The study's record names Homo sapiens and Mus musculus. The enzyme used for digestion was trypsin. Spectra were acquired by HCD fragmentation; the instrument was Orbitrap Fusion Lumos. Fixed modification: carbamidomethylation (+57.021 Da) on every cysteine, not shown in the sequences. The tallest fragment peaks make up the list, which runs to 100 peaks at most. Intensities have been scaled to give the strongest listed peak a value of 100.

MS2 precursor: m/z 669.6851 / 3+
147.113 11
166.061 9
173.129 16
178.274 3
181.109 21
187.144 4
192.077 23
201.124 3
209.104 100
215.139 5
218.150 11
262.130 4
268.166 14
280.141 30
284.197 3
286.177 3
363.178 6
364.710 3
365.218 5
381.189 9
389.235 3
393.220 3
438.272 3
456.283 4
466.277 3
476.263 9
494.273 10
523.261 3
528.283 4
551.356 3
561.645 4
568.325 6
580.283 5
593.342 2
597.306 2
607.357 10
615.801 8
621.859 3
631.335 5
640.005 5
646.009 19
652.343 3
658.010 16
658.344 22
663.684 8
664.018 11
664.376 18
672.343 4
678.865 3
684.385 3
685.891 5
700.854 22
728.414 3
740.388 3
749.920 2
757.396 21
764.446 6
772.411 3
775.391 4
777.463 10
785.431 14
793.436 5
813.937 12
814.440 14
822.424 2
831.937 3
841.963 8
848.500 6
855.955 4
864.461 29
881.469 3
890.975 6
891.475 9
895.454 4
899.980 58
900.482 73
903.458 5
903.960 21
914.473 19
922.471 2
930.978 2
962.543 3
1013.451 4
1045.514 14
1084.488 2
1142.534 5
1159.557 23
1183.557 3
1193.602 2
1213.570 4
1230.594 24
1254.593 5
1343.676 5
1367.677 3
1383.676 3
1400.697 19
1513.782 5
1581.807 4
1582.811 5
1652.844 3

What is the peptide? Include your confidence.
AHATLLGLANMETRYFAK - 99%

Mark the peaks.
147.113: y(1) +K, 218.150: y(2) +A, 365.218: y(3) +F, 528.283: y(4) +Y, 684.385: y(5) +R, 785.431: y(6) +T, 393.220: y(6)^2, 914.473: y(7) +E, 1045.514: y(8) +M, 523.261: y(8)^2, 1159.557: y(9) +N, 580.283: y(9)^2, 1230.594: y(10) +A, 615.801: y(10)^2, 1343.676: y(11) +L, 672.343: y(11)^2, 1400.697: y(12) +G, 700.854: y(12)^2, 1513.782: y(13) +L, 757.396: y(13)^2, 813.937: y(14)^2 +L, 864.461: y(15)^2 +T, 899.980: y(16)^2 +A, 646.009: y(17)^3 +H, 209.104: b(2) +AH, 280.141: b(3) +A, 381.189: b(4) +T, 494.273: b(5) +L, 607.357: b(6) +L, 664.376: b(7) +G, 777.463: b(8) +L, 389.235: b(8)^2, 848.500: b(9) +A, 962.543: b(10) +N, 740.388: b(14)^2, 895.454: b(16)^2 +YF, 930.978: b(17)^2 +A, 201.124: y(2)-NH3, 1142.534: y(9)-NH3, 1213.570: y(10)-NH3, 1383.676: y(12)-NH3, 855.955: y(15)-NH3^2, 890.975: y(16)-H2O^2, 891.475: y(16)-NH3^2, 262.130: b(3)-H2O, 363.178: b(4)-H2O, 476.263: b(5)-H2O, 922.471: b(17)-NH3^2, 181.109: a(2), 466.277: a(5), 663.684: precursor-H2O^3, 664.018: precursor-NH3^3, 187.144: internal TL-CO, 215.139: internal TL, 268.166: internal ATL-H2O, 284.197: internal LLG, 286.177: internal ATL, 814.440: y(14)^2+i, 900.482: y(16)^2+i